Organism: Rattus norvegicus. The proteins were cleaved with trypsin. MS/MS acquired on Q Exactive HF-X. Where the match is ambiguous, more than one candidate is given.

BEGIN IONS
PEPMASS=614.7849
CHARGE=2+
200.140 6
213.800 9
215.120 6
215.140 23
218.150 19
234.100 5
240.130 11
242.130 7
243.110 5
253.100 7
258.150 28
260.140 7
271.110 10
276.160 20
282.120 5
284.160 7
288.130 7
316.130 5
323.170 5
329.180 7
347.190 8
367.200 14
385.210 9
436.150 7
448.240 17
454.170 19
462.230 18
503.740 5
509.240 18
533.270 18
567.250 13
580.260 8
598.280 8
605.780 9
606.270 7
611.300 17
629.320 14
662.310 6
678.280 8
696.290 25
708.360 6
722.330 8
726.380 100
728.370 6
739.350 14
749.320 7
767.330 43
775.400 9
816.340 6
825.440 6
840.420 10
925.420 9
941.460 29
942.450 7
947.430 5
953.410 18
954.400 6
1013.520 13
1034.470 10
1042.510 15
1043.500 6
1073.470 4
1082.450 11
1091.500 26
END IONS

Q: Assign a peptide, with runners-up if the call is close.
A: HGSGDLEAWEK 0.99

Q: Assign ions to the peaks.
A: 258.150 y2-H2O; 276.160 y2; 282.120 b3; 316.130 WE internal; 436.150 b5-H2O; 454.170 b5; 462.230 y3; 509.240 y9-NH3^2+; 533.270 y4; 567.250 b6; 605.780 p-H2O^2+; 606.270 p-NH3^2+; 662.310 y5; 678.280 b7-H2O; 696.290 b7; 749.320 b8-H2O; 767.330 b8; 775.400 y6; 947.430 y8; 953.410 b9; 1034.470 y9; 1073.470 y10-H2O; 1082.450 b10; 1091.500 y10